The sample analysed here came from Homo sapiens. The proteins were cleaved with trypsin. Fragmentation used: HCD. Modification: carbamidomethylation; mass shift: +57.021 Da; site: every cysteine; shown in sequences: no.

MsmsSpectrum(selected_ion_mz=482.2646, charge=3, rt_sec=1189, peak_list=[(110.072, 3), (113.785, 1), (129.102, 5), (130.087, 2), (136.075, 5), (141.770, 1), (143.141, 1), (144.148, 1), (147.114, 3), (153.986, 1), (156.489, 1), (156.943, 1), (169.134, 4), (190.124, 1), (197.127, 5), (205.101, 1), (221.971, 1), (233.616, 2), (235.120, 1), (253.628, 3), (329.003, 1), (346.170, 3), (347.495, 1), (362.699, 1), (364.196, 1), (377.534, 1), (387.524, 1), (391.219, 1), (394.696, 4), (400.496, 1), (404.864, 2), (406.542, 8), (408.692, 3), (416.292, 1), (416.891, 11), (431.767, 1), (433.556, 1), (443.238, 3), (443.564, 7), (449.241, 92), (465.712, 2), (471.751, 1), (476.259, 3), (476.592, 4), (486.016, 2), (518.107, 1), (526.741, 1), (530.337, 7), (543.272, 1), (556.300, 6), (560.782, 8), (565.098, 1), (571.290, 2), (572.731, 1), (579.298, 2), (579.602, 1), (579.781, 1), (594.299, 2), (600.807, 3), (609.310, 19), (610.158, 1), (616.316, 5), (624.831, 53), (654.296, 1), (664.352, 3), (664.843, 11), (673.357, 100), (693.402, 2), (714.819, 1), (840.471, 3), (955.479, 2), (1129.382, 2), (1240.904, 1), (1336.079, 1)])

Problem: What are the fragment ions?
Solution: 673.357 (y10++) | 449.241 (y10+++) | 624.831 (y9++) | 416.891 (y9+++) | 664.843 (y10-NH3++) | 530.337 (y4) | 556.300 (y8++) | 616.316 (y9-NH3++) | 136.075 (Y immonium) | 129.102 (y1-H2O) | 197.127 (b2) | 169.134 (a2) | 476.592 (p-NH3+++) | 110.072 (H immonium) | 476.259 (p-H2O+++) | 664.352 (y10-H2O++) | 840.471 (y6) | 147.114 (y1) | 693.402 (y5) | 130.087 (y1-NH3) | 391.219 (internal PHR) | 235.120 (internal PH) | 416.292 (y3)

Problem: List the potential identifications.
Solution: VPHRDFYNIRK [near certain]